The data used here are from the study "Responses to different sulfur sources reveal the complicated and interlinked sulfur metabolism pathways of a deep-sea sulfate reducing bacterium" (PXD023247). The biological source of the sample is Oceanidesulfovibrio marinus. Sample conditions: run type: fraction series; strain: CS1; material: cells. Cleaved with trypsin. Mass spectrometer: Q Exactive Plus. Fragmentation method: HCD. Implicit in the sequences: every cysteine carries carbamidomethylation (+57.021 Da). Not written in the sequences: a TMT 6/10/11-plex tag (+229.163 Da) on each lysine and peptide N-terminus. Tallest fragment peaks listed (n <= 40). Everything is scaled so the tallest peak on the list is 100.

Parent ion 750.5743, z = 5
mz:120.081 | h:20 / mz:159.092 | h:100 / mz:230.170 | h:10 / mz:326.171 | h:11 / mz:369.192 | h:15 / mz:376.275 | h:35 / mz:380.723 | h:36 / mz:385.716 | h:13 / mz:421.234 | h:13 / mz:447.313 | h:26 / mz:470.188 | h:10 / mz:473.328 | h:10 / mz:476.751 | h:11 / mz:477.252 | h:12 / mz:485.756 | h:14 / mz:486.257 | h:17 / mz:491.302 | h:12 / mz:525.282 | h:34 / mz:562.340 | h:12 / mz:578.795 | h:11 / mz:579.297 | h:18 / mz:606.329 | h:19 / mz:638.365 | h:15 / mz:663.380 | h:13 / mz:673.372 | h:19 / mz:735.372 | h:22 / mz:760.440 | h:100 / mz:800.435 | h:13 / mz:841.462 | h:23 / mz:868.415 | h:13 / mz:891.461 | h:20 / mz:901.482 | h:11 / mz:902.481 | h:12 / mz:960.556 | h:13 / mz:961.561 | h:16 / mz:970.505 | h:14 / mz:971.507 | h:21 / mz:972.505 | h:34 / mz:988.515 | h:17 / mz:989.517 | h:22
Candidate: VDTAGPAMPVEVQGFEGVPEAGDEFVGVEDDK (prob. 0.90)
Elemental formula: C159[13C]8H256N36[15N]2O57S | Calculated mass: 3747.8231 Da | Explained intensity: 29% | Protein match: Translation initiation factor IF-2 (infB, A0A6P1ZGM7)
Peak labels: 376.275 [y1], 491.302 [y2], 606.329 [y3], 735.372 [y4], 891.461 [y6], 868.415 [y14^2], 673.372 [b5], 841.462 [b7], 972.505 [b8], 326.171 [PVE internal], 470.188 [PEAGD internal], 120.081 [immonium F], 230.170 [whole tag]